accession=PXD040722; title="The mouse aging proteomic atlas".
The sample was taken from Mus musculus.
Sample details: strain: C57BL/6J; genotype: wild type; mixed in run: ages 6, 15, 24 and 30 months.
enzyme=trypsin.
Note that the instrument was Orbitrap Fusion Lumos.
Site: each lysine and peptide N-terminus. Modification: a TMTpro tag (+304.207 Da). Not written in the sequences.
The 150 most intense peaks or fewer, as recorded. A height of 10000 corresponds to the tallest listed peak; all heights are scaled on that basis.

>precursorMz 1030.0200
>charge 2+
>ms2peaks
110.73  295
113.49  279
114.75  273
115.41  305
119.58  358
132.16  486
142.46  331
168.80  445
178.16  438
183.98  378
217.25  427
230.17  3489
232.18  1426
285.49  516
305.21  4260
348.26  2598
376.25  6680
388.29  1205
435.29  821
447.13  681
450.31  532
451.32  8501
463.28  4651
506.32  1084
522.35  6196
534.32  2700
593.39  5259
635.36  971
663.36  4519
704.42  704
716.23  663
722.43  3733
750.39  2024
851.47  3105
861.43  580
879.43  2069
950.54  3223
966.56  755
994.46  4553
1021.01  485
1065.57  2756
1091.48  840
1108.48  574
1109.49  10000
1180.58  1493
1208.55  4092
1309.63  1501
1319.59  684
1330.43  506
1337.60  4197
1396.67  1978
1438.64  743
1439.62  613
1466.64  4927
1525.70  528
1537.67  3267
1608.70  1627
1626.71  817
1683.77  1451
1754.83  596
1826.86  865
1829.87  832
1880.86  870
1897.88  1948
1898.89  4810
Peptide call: ASAESEDDVEEAAK (confidence 99%)
Mods: only the fixed ones
Chemical formula: C73[13C]14H141N17[15N]4O35
Monoisotopic mass: 2058.0250 Da
Explained intensity: 80%
Bond coverage: 13 of 13
Specificity: one end was not made by the enzyme
Residues the ladder does not order: none
Peaks accounted for:
  451.32 y(1)
  522.35 y(2)
  593.39 y(3)
  722.43 y(4)
  851.47 y(5)
  950.54 y(6)
  1065.57 y(7)
  1309.63 y(9)
  1396.67 y(10)
  1525.70 y(11)
  1683.77 y(13)
  376.25 b(1)
  463.28 b(2)
  534.32 b(3)
  663.36 b(4)
  750.39 b(5)
  879.43 b(6)
  994.46 b(7)
  1109.49 b(8)
  1208.55 b(9)
  1337.60 b(10)
  1466.64 b(11)
  1537.67 b(12)
  1608.70 b(13)
  704.42 y(4)-H2O
  861.43 b(6)-H2O
  1091.48 b(8)-H2O
  1319.59 b(10)-H2O
  348.26 a(1)
  435.29 a(2)
  506.32 a(3)
  635.36 a(4)
  1438.64 a(11)
  1021.01 p-H2O^2+
  447.13 internal SEDD
  305.21 tag ion